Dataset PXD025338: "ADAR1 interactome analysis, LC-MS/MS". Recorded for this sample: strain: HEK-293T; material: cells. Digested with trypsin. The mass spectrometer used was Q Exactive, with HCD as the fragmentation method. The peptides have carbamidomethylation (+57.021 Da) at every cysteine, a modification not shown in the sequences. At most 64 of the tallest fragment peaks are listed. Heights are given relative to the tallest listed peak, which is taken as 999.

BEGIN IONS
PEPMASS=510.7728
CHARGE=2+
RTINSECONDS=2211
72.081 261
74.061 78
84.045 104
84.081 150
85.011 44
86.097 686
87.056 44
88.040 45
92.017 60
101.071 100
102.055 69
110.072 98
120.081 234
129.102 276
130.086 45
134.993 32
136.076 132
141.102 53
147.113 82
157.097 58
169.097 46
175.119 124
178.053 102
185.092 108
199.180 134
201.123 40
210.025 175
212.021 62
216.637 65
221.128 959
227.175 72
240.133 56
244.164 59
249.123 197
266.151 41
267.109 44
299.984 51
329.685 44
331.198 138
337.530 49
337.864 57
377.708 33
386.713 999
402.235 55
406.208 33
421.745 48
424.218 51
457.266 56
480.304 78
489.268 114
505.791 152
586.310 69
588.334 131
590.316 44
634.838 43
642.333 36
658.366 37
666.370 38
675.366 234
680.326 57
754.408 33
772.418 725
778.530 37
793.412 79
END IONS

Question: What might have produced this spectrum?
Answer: TFPSVSAPSK (prob. 0.99)

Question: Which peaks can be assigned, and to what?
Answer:
m/z 147.113: y(1)
m/z 331.198: y(3)
m/z 402.235: y(4)
m/z 489.268: y(5)
m/z 588.334: y(6)
m/z 675.366: y(7)
m/z 772.418: y(8)
m/z 386.713: y(8)++
m/z 249.123: b(2)
m/z 129.102: y(1)-H2O
m/z 130.086: y(1)-NH3
m/z 754.408: y(8)-H2O
m/z 377.708: y(8)-H2O++
m/z 74.061: a(1)
m/z 221.128: a(2)
m/z 141.102: int AP-CO
m/z 157.097: int PS-CO
m/z 169.097: int AP
m/z 185.092: int PS
m/z 72.081: imm V
m/z 84.081: imm K-NH3
m/z 120.081: imm F

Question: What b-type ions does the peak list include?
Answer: b2.